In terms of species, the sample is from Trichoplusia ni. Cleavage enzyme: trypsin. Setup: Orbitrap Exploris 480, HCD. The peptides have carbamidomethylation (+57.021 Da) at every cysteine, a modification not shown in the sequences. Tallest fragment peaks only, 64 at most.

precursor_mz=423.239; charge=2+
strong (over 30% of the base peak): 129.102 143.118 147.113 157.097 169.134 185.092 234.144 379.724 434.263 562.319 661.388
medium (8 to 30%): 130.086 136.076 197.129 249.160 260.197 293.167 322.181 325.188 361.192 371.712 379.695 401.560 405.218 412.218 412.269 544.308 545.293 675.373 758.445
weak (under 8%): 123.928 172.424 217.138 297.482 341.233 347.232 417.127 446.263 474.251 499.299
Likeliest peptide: SPVQSSIK
Certainty: very strong
Modifications: none
Elemental formula: C36H64N10O13
Calculated mass: 844.4654 Da
Share of listed intensity explained: 70%
Species: Trichoplusia ni
Order not shown by the fragments: none
Fragment matches:
| m/z | ion |
|---|---|
| 129.102 | y1-H2O |
| 130.086 | y1-NH3 |
| 147.113 | y1 |
| 157.097 | a2 |
| 169.134 | internal PV-CO |
| 185.092 | b2 |
| 197.129 | internal PV |
| 260.197 | y2 |
| 325.188 | internal PVQ |
| 347.232 | y3 |
| 379.724 | y7^2 |
| 412.218 | b4 |
| 434.263 | y4 |
| 544.308 | y5-H2O |
| 545.293 | y5-NH3 |
| 562.319 | y5 |
| 661.388 | y6 |
| 758.445 | y7 |